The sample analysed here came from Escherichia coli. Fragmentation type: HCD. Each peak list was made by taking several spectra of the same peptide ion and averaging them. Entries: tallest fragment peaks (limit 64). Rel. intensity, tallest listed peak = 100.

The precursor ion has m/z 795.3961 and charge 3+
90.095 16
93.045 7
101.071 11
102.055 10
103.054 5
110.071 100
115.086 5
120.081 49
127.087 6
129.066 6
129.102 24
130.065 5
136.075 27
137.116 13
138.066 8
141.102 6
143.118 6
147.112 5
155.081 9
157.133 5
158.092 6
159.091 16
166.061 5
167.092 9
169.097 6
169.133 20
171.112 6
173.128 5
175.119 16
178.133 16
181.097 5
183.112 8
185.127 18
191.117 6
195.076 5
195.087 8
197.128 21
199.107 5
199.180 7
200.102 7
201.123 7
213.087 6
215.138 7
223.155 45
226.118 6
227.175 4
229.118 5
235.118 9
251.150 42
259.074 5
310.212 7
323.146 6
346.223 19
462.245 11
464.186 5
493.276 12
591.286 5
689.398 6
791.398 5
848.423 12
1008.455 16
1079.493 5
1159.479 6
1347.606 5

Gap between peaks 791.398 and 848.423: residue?
For a gap of 57.025, the match is glycine (G), with residue mass 57.021.

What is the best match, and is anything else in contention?
#1 HLLEPVLEA(me3)M(ox)NAC(cam)GSLEWTR (99%)

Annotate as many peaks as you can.
175.12 [y1], 462.25 [y3], 591.29 [y4], 791.40 [y6], 848.42 [y7], 1008.46 [y8], 1079.49 [y9], 251.15 [b2], 493.28 [b4], 689.40 [b6], 158.09 [y1-17], 346.22 [b3-18], 223.16 [a2], 169.13 [int. PV-28], 173.13 [int. SL-28], 183.11 [int. SL-18], 197.13 [int. PV], 199.18 [int. LL-28], 201.12 [int. SL], 227.18 [int. LL], 310.21 [int. PVL], 102.06 [imm E], 110.07 [imm H], 159.09 [imm W]

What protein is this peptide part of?
Octaprenyl diphosphate synthase (ispB, P0AD57), residues 266 to 285.

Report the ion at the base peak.
The peak at m/z 110.071 is assigned to imm H, which represents the immonium ion of histidine.